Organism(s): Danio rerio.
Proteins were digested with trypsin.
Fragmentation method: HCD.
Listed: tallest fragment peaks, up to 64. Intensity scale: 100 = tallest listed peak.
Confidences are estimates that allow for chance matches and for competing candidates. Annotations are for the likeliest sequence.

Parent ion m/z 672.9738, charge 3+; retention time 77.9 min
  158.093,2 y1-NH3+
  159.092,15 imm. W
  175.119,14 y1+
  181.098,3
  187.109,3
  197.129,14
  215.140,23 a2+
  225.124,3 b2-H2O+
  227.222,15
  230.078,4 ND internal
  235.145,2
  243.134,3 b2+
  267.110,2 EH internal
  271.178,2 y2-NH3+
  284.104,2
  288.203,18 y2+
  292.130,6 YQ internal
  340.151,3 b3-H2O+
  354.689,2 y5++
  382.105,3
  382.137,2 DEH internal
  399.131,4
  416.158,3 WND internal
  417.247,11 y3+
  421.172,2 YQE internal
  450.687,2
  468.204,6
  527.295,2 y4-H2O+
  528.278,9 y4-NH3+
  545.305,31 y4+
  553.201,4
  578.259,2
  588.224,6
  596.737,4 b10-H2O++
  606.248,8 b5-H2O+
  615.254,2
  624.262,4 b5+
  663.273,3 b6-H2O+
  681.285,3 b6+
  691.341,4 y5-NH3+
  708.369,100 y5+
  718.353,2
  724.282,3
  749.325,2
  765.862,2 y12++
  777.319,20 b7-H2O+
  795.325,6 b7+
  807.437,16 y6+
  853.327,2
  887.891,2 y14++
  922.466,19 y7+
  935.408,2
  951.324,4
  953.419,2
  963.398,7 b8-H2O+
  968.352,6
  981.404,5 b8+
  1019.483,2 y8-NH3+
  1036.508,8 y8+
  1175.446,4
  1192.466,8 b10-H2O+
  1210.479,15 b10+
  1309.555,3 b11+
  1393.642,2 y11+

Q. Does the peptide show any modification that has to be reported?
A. No, nothing to report.

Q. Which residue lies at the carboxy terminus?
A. R (arginine).

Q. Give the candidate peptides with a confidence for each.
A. EIDEHGNWNDVYQEIR
Confidence: near certain, 99%
Next best: nothing close

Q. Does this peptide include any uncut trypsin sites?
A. Missed cleavages: none.

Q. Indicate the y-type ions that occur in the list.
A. y1, y2, y3, y4, y5, y6, y7, y8, y11, y12 and y14.

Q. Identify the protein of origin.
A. protein-tyrosine-phosphatase (ptpn1, Q7ZWI6), residues 35 to 50.